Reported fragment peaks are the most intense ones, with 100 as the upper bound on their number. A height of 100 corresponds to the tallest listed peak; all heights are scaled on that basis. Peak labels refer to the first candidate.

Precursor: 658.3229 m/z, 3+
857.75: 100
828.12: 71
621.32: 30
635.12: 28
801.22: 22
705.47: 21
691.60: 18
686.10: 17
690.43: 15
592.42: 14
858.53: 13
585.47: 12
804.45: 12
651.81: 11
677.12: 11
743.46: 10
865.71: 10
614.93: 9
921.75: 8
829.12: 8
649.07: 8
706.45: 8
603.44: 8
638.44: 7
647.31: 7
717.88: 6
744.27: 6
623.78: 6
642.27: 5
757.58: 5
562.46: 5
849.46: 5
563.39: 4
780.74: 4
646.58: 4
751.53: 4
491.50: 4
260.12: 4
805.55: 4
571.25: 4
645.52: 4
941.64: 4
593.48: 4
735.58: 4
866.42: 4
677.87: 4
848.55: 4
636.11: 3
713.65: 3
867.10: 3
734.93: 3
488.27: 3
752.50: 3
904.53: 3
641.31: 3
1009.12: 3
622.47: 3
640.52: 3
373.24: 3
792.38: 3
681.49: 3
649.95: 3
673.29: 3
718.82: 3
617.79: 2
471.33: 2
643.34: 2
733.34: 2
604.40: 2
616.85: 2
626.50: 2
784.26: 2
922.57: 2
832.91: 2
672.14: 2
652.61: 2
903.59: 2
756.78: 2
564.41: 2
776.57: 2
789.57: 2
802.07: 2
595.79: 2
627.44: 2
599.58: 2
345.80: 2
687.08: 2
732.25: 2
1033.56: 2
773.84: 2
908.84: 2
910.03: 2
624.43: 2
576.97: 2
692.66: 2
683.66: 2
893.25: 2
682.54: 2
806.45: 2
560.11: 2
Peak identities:
857.75: y14++
621.32: y10++
635.12: b10++
801.22: y13++
705.47: y6
691.60: b11++
686.10: y11++
592.42: y5
585.47: b9++ or b5-H2O
804.45: y7
677.12: y11-H2O++
743.46: y12++
614.93: y15+++
921.75: y15++
706.45: y6 M+1
603.44: b5
260.12: b2
805.55: y7 M+1
941.64: y8
593.48: y5 M+1
488.27: b4
604.40: b5 M+1
Plausible peptides:
  MKLDDENWHVLTTSQR: 0.99
Mods: none | Matched intensity: 50% | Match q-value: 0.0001 | Residues the ladder does not order: N7-W8, T12-R16

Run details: The study covers Bathymodiolus thermophilus and Bathymodiolus azoricus. Sample details: material: gill tissue. Digested with trypsin. Fragment tolerance: 0.5 m/z.